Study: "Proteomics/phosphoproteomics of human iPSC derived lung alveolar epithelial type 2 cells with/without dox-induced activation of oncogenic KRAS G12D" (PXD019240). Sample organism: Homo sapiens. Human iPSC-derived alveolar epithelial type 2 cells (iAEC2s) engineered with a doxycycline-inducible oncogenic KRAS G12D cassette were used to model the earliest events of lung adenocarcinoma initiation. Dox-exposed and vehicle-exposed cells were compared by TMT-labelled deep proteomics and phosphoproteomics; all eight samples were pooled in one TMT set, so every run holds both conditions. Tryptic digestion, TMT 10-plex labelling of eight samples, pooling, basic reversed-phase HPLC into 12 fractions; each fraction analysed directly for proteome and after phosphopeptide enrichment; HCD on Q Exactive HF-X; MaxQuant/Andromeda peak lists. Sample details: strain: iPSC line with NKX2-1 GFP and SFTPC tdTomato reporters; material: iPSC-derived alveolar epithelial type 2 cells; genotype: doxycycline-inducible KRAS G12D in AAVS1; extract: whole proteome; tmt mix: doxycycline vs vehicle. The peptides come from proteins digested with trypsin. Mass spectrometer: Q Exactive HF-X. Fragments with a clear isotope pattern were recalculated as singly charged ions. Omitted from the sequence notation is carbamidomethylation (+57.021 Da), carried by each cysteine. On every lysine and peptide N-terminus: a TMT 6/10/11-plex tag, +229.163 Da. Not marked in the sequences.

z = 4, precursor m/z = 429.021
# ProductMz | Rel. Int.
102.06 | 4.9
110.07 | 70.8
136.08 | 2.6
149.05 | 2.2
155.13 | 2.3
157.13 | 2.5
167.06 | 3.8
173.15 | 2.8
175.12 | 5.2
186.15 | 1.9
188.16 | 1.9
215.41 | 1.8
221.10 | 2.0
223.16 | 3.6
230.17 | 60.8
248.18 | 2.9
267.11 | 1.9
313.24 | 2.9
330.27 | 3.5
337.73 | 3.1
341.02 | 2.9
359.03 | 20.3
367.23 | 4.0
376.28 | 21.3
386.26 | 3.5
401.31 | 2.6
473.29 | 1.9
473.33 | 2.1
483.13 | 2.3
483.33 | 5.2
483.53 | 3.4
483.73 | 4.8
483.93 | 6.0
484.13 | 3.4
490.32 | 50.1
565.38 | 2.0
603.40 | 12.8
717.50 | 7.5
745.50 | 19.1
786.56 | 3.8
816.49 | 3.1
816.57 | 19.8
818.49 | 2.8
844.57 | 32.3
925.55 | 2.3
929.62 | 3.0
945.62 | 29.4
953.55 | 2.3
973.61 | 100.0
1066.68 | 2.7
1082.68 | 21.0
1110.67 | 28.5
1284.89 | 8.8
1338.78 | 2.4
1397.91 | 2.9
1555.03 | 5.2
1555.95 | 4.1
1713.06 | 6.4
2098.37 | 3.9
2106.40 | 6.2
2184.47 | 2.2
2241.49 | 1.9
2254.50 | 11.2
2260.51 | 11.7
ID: SKAVEHINK (confidence 0.99)
Modifications: only the fixed ones
Formula: C68[13C]12H136N17[15N]3O20
Theoretical neutral mass: 1712.0553 Da
Explained intensity: 73%
Backbone bonds with an ion: 7 of 8
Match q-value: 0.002
Species: Homo sapiens
Neutral mass: 1712.055 Da
Specificity: one end was not made by the enzyme
Marked peaks: immonium E 102.06, immonium H 110.07, tag ion 230.17, internal EH 267.11, b2++ 337.73, y1 376.28, y2-NH3 473.29, y2 490.32, y3 603.40, a3 717.50, b3 745.50, a4 816.57, b4 844.57, a5 945.62, b5 973.61, a6 1082.68, b6 1110.67, precursor 1713.06